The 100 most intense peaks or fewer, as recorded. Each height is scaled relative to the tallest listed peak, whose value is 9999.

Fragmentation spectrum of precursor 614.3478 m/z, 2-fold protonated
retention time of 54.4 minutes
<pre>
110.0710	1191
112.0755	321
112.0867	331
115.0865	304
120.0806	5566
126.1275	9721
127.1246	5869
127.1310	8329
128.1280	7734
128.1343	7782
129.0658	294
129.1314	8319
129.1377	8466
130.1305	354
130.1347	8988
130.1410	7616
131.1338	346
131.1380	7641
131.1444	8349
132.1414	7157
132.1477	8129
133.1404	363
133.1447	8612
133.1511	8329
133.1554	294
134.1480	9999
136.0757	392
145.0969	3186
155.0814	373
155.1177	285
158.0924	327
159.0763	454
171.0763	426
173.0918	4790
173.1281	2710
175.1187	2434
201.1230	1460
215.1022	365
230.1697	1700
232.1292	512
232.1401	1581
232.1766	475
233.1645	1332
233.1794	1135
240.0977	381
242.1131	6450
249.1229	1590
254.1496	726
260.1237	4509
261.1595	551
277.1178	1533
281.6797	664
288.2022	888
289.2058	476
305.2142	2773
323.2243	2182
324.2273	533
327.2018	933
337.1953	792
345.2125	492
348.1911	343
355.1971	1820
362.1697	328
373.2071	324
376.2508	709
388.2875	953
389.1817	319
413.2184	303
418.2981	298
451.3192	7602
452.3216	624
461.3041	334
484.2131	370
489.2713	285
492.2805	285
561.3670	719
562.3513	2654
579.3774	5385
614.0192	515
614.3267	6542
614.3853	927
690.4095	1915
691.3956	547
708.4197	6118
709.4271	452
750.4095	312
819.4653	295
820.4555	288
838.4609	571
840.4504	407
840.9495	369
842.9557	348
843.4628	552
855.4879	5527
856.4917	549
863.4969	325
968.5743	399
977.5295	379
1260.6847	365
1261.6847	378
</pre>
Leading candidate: TASLFEQK(+304.21), 0.99
Chemical formula: C49[13C]7H91N11[15N]2O17
Intensity explained: 85%
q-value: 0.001
Protein match: Myoferlin (MYOF, Q9NZM1)
Organism: Homo sapiens
Neutral mass: 1226.681 Da
Residues whose order the peaks leave open: T1-A2
Explained peaks: 120.0806 = Imm-F; 126.1275 = tag reporter; 127.1246 = tag reporter; 127.1310 = tag reporter; 128.1280 = tag reporter; 128.1343 = tag reporter; 129.1314 = tag reporter; 129.1377 = tag reporter; 130.1305 = tag reporter; 130.1347 = tag reporter; 130.1410 = tag reporter; 131.1338 = tag reporter; 131.1380 = tag reporter; 131.1444 = tag reporter; 132.1414 = tag reporter; 132.1477 = tag reporter; 133.1404 = tag reporter; 133.1447 = tag reporter; 133.1511 = tag reporter; 133.1554 = tag reporter; 134.1480 = tag reporter; 145.0969 = a2; 155.0814 = b2-H2O; 159.0763 = internal AS; 173.0918 = b2; 173.1281 = internal SL-CO; 201.1230 = internal SL; 232.1292 = a3; 233.1645 = internal LF-CO; 242.1131 = b3-H2O; 249.1229 = internal FE-CO; 260.1237 = b3; 261.1595 = internal LF; 277.1178 = internal FE; 305.2142 = cleaved tag; 345.2125 = a4; 348.1911 = internal SLF; 355.1971 = b4-H2O; 373.2071 = b4; 451.3192 = y1; 452.3216 = y1 isotope; 561.3670 = y2-H2O; 562.3513 = y2-NH3; 579.3774 = y2; 690.4095 = y3-H2O; 691.3956 = y3-NH3; 708.4197 = y3; 709.4271 = y3 isotope; 838.4609 = y4-NH3; 855.4879 = y4; 856.4917 = y4 isotope; 968.5743 = y5

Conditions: Organism of origin: Homo sapiens. The proteins had been digested by trypsin. Spectra were acquired by HCD fragmentation; the instrument was Orbitrap Exploris 480.